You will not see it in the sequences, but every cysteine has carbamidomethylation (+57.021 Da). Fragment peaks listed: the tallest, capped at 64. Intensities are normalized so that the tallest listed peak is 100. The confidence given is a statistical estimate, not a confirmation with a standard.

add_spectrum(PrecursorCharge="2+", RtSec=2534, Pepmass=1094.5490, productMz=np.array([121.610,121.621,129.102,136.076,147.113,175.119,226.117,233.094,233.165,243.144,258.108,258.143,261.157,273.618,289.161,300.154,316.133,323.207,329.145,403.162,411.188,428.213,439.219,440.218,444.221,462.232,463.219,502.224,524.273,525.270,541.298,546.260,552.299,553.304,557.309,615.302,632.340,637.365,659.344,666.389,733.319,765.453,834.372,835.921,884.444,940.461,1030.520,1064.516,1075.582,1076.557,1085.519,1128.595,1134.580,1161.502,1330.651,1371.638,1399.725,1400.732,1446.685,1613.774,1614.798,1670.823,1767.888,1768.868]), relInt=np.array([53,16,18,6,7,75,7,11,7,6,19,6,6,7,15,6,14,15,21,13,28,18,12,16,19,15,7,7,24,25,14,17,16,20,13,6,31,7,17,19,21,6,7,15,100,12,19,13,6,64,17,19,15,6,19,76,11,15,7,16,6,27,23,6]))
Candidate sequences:
#1 FINSINKPLTAQESEEPDR (prob. 90%)
PTMs: none
Precursor mass error: +1.2 ppm
Neutral mass: 2187.083 Da
Stretches of unproven order: F1-I2, N3-S4, N6-K7, P8-L9, T10-D18
Identified fragments:
| m/z | ion |
|---|---|
| 175.119 | y1 |
| 1161.502 | y10 |
| 1371.638 | y12 |
| 1613.774 | y14 |
| 261.157 | b2 |
| 462.232 | b4 |
| 444.221 | b4-H2O |
| 557.309 | b5-H2O |
| 233.165 | a2 |
Further peaks fit a co-eluting peptide: MTTSPPKDSDQLEVIQENR [z=2] - b2 233.094, y2 289.161, y4 546.260, y5 659.344, y9 1128.595, y11 1330.651, y14 1670.823, y15 1767.888

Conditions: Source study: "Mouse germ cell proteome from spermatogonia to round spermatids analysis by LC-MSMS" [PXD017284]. Species: Mus musculus. Proteins were digested with trypsin. Fragmentation was carried out by HCD, with Q Exactive HF as the instrument.